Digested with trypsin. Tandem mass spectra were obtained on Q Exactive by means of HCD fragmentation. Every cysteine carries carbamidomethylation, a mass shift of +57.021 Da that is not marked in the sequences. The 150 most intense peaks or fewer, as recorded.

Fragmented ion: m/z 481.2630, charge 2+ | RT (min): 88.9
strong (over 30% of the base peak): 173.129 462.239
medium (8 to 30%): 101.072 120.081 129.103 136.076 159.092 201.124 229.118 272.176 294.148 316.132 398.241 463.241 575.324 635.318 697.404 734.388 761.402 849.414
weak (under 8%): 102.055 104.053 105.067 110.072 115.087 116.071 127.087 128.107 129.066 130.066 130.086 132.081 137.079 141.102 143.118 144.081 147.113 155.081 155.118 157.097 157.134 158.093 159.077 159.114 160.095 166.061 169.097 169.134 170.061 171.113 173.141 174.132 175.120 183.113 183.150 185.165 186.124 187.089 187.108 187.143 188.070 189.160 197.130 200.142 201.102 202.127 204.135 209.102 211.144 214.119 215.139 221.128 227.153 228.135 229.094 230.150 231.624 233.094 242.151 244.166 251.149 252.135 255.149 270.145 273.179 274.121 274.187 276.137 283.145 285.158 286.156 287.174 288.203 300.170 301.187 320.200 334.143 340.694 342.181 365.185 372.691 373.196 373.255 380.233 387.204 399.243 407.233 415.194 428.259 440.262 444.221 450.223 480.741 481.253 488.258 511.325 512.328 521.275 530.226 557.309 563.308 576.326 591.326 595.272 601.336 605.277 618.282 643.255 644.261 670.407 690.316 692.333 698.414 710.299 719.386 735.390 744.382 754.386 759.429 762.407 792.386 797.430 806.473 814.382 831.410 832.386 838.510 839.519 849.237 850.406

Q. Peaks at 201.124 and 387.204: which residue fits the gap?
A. That is a gap of 186.080, so it matches tryptophan (W) (residue mass 186.079).

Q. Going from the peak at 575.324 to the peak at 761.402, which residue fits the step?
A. It works out to 186.078, which fits tryptophan (W) (residue mass 186.079).

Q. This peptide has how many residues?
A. Peptide length = 8 residues.

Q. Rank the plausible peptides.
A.
#1 TVWLPAM(+15.99)K 99%

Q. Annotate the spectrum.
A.
147.113,y1 +K
294.148,y2 +M(+15.99)
365.185,y3 +A
462.239,y4 +P
231.624,y4(2+)
575.324,y5 +L
761.402,y6 +W
201.124,b2 +TV
387.204,b3 +W
129.103,y1-H2O
130.086,y1-NH3
230.150,y2-CH4SO
276.137,y2-H2O
301.187,y3-CH4SO
398.241,y4-CH4SO
511.325,y5-CH4SO
697.404,y6-CH4SO
744.382,y6-NH3
372.691,y6-NH3(2+)
183.113,b2-H2O
173.129,a2
141.102,PA-CO internal
169.097,PA internal
183.150,LP-CO internal
211.144,LP internal
272.176,WL-CO internal
286.156,VW internal
300.170,WL internal
316.132,PAM(+15.99) internal
104.053,Imm-M
159.092,Imm-W
160.095,Imm-W iso1
174.132,a2 iso1
202.127,b2 iso1
273.179,WL-CO internal iso1
373.196,y6-NH3(2+) iso1
399.243,y4-CH4SO iso1
463.241,y4 iso1
512.328,y5-CH4SO iso1
576.326,y5 iso1
762.407,y6 iso1

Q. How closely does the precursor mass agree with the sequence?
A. The calculated m/z comes out at 481.2624, for an error of +1.2 ppm.

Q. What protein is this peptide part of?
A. AP complex subunit beta (AP1B1, A0A8V0X519, Gallus gallus), residues 730 to 737.

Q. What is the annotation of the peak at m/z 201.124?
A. m/z 201.124: b2, the first 2 residues (TV), charge 1+.